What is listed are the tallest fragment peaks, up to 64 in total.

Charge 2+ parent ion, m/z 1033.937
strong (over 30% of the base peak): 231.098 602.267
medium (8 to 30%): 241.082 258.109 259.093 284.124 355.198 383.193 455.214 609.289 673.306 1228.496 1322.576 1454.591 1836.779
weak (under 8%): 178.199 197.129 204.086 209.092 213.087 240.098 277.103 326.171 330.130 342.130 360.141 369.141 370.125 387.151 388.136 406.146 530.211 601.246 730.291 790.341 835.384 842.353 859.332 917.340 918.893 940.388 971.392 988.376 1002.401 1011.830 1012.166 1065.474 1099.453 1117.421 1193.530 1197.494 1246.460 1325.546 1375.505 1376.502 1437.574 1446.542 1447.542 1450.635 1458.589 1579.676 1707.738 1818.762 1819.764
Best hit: APDVPEPETEQEQEQEPD, 0.99
Modifications: none; Molecular formula: C85H127N21O39; Theoretical neutral mass: 2065.8600 Da; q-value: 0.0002; Protein: Protein disulfide-isomerase (LOC112275022, A0A2K1IN50); Protein positions: 517-534; Species: Physcomitrium patens; Measured neutral mass: 2065.859 Da; Order not fixed by the main ion series: A1-D3, P5-E6, P7-E8, T9-E10, P17-D18
Explained peaks: [(197.129, "internal VP"), (213.087, "y2-H2O+"), (231.098, "y2+"), (240.098, "internal EQ-H2O"), (258.109, "internal EQ"), (284.124, "b3+"), (326.171, "internal VPE"), (342.130, "y3-H2O+"), (355.198, "a4+"), (360.141, "y3+"), (369.141, "internal EQE-H2O"), (383.193, "b4+"), (387.151, "internal EQE"), (609.289, "b6+"), (835.384, "b8+"), (1002.401, "y8+"), (1065.474, "b10+"), (1193.530, "b11+"), (1322.576, "b12+"), (1450.635, "b13+"), (1458.589, "y12+"), (1579.676, "b14+"), (1707.738, "b15+"), (1818.762, "b16-H2O+"), (1819.764, "b16-NH3+"), (1836.779, "b16+")]

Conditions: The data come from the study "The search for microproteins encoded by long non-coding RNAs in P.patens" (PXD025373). The sample was obtained from Physcomitrium patens. Experimental condition: material: gametophore; extract: endogenous peptides. No protease was used to prepare these peptides. The instrument in this experiment was Q Exactive HF; ions were fragmented by HCD.